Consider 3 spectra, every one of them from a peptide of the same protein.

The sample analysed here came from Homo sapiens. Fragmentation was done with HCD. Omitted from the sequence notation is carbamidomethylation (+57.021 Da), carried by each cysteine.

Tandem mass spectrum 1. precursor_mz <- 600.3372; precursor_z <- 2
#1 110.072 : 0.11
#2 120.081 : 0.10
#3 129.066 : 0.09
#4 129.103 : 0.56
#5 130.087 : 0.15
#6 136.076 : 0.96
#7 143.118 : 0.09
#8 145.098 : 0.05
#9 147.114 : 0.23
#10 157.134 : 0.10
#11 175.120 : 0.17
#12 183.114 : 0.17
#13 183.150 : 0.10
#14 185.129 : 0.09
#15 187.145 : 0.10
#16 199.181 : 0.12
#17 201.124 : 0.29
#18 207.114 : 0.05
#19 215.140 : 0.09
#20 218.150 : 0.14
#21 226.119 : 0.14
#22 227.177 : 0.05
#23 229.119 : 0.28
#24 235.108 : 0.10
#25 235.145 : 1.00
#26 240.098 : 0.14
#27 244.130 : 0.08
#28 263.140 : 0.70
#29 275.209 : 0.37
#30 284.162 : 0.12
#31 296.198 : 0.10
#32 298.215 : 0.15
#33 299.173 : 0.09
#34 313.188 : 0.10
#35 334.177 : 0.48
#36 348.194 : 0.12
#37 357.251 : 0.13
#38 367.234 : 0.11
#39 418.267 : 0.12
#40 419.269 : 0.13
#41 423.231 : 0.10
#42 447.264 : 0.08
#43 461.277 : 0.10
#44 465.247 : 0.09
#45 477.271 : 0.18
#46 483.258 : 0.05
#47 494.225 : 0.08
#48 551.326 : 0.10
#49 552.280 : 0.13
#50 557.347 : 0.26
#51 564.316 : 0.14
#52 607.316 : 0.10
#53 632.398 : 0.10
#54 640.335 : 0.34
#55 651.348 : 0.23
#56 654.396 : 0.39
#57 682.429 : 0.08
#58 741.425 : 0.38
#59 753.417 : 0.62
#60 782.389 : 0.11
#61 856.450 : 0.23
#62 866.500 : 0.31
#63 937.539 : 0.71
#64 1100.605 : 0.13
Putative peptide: VYALLYSDKK
Confidence: 0.99
Assigned peaks: 147.114 [y1 +K], 275.209 [y2 +K], 477.271 [y4 +SD], 640.335 [y5 +Y], 753.417 [y6 +L], 866.500 [y7 +L], 937.539 [y8 +A], 1100.605 [y9 +Y], 263.140 [b2 +VY], 334.177 [b3 +A], 447.264 [b4 +L], 129.103 [y1-H2O], 130.087 [y1-NH3], 235.145 [a2], 419.269 [a4], 157.134 [internal-AL-CO], 185.129 [internal-AL], 199.181 [internal-LL-CO], 207.114 [internal-YA-CO], 227.177 [internal-LL], 235.108 [internal-YA], 244.130 [internal-DK], 298.215 [internal-ALL], 348.194 [internal-YAL], 461.277 [internal-YALL], 494.225 [internal-YSDK], 136.076 [immonium Y]

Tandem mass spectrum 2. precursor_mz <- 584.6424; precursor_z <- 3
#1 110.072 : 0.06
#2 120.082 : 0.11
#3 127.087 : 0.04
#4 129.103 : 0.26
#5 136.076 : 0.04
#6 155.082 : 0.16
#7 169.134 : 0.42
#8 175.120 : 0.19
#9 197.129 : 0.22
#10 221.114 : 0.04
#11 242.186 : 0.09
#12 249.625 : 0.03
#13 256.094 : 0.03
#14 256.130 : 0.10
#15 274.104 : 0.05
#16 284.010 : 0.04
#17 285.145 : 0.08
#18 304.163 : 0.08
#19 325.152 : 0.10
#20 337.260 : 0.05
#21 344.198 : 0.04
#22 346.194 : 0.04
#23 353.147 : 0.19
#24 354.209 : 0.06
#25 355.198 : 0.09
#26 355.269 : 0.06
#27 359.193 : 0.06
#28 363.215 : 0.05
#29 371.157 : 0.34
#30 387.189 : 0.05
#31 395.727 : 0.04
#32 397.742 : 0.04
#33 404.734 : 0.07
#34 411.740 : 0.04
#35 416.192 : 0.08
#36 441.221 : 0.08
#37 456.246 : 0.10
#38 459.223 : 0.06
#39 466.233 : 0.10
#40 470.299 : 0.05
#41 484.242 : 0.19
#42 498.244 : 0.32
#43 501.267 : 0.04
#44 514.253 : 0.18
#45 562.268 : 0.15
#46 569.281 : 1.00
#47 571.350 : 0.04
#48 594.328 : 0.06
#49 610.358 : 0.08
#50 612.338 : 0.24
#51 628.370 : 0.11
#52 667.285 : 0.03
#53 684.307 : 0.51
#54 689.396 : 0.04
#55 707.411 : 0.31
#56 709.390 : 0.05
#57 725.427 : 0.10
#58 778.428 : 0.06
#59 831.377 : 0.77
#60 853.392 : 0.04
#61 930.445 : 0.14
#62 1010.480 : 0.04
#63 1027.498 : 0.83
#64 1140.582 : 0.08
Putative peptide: PGTDLKIPVFDAGHER
Confidence: 0.99
Assigned peaks: 175.120 [y1 +R], 304.163 [y2 +E], 441.221 [y3 +H], 221.114 [y3++], 498.244 [y4 +G], 249.625 [y4++], 569.281 [y5 +A], 285.145 [y5++], 684.307 [y6 +D], 831.377 [y7 +F], 416.192 [y7++], 930.445 [y8 +V], 1027.498 [y9 +P], 514.253 [y9++], 1140.582 [y10 +I], 155.082 [b2 +PG], 256.130 [b3 +T], 371.157 [b4 +D], 484.242 [b5 +L], 612.338 [b6 +K], 725.427 [b7 +I], 363.215 [b7++], 411.740 [b8++ +P], 667.285 [y6-NH3], 1010.480 [y9-NH3], 353.147 [b4-H2O], 466.233 [b5-H2O], 594.328 [b6-H2O], 707.411 [b7-H2O], 354.209 [b7-H2O++], 127.087 [a2], 456.246 [a5], 169.134 [internal-PV-CO], 197.129 [internal-PV], 242.186 [internal-LK], 256.094 [internal-GTD-H2O], 274.104 [internal-GTD], 344.198 [internal-PVF], 355.269 [internal-LKI], 387.189 [internal-GTDL], 459.223 [internal-PVFD], 470.299 [internal-DLKI], 110.072 [immonium H], 120.082 [immonium F]

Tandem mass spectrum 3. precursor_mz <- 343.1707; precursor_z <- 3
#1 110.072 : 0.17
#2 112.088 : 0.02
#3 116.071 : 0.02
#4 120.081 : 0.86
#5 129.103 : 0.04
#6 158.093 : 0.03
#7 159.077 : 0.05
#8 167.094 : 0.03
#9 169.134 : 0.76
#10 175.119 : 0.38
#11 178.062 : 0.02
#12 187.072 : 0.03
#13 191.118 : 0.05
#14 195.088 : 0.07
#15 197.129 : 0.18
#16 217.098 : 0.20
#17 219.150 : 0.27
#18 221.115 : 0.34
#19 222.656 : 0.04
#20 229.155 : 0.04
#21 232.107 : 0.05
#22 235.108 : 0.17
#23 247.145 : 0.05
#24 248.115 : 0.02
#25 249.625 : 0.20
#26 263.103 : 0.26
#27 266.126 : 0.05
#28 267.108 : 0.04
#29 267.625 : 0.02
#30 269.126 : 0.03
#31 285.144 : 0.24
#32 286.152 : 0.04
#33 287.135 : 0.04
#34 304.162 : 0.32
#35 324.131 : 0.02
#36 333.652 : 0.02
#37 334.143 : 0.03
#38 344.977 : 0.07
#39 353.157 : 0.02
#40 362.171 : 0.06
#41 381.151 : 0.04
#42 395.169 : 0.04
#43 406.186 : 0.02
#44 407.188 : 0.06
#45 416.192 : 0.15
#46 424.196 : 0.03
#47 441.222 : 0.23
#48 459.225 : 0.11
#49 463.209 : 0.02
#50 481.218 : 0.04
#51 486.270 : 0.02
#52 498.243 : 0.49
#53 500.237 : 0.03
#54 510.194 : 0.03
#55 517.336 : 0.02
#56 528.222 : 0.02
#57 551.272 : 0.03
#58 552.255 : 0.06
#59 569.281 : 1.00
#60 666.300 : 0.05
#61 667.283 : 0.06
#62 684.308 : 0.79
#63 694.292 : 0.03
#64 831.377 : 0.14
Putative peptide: PVFDAGHER
Confidence: 0.99
Assigned peaks: 175.119 [y1 +R], 304.162 [y2 +E], 441.222 [y3 +H], 221.115 [y3++], 498.243 [y4 +G], 249.625 [y4++], 569.281 [y5 +A], 285.144 [y5++], 684.308 [y6 +D], 831.377 [y7 +F], 416.192 [y7++], 197.129 [b2 +PV], 459.225 [b4 +FD], 158.093 [y1-NH3], 286.152 [y2-H2O], 287.135 [y2-NH3], 424.196 [y3-NH3], 481.218 [y4-NH3], 551.272 [y5-H2O], 552.255 [y5-NH3], 666.300 [y6-H2O], 667.283 [y6-NH3], 333.652 [y6-H2O++], 334.143 [y6-NH3++], 407.188 [y7-H2O++], 169.134 [a2], 159.077 [internal-DA-CO], 167.094 [internal-GH-CO], 187.072 [internal-DA], 195.088 [internal-GH], 219.150 [internal-VF-CO], 235.108 [internal-FD-CO], 247.145 [internal-VF], 263.103 [internal-FD], 266.126 [internal-AGH], 267.108 [internal-HE], 324.131 [internal-GHE], 362.171 [internal-VFD], 381.151 [internal-DAGH], 395.169 [internal-AGHE], 110.072 [immonium H], 112.088 [immonium R-NH3], 120.081 [immonium F]

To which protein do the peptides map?
DNA methyltransferase 1-associated protein 1 (DMAP1, Q9NPF5).

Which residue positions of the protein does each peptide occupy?
VYALLYSDKK (57-66), PGTDLKIPVFDAGHER (209-224), PVFDAGHER (216-224).

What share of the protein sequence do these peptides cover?
They account for 26 of the protein's 467 residues (6%).